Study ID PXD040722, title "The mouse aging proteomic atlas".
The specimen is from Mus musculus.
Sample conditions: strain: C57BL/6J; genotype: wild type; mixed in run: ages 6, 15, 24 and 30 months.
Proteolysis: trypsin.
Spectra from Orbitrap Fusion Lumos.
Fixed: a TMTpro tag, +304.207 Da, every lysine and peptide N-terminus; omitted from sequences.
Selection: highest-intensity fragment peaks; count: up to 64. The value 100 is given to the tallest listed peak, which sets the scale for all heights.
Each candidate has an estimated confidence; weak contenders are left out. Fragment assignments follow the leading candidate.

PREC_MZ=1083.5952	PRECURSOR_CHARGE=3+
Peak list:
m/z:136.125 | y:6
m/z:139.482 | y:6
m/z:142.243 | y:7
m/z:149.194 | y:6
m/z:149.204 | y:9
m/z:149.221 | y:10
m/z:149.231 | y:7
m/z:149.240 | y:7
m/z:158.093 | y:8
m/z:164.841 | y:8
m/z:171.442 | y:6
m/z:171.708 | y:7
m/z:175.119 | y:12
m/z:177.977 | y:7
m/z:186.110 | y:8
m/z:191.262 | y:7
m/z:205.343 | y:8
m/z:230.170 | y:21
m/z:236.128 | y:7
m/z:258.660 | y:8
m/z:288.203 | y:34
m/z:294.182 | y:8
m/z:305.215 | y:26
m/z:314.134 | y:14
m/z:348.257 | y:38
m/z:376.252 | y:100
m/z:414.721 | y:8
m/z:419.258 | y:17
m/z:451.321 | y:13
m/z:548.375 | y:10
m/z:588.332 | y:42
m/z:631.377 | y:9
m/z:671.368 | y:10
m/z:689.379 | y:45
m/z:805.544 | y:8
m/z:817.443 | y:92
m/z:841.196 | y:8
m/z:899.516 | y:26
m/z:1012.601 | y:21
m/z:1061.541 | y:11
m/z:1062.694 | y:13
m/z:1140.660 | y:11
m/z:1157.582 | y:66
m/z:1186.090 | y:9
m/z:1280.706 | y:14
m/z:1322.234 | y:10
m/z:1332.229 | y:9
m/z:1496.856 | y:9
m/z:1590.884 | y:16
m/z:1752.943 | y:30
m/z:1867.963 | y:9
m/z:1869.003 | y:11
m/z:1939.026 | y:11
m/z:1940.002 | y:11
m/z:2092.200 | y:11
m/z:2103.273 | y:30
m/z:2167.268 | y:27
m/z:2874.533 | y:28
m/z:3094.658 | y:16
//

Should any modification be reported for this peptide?
No modifications to list.

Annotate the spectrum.
- 175.119: y1
- 288.203: y2
- 631.377: y5
- 817.443: y7
- 1157.582: y10
- 1752.943: y12
- 1867.963: y13
- 1939.026: y14
- 1280.706: y20++
- 376.252: b1
- 588.332: b3
- 689.379: b4
- 899.516: b6
- 1012.601: b7
- 1140.660: b8
- 2092.200: b14
- 158.093: y1-NH3
- 671.368: b4-H2O
- 348.257: a1
- 314.134: PDT internal
- 305.215: tag ion

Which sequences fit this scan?
1) APDTPLLQGIADYKPQDGETIELR (near certain)

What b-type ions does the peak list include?
b1, b3, b4, b6, b7, b8 and b14.

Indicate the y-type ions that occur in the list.
y1, y2, y5, y7, y10, y12, y13, y14 and y20.

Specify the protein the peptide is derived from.
Transcobalamin-2 (Tcn2, O88968), residues 403 to 426.

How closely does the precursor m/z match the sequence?
Using the theoretical m/z of 1083.5935, one obtains an error of +1.6 ppm.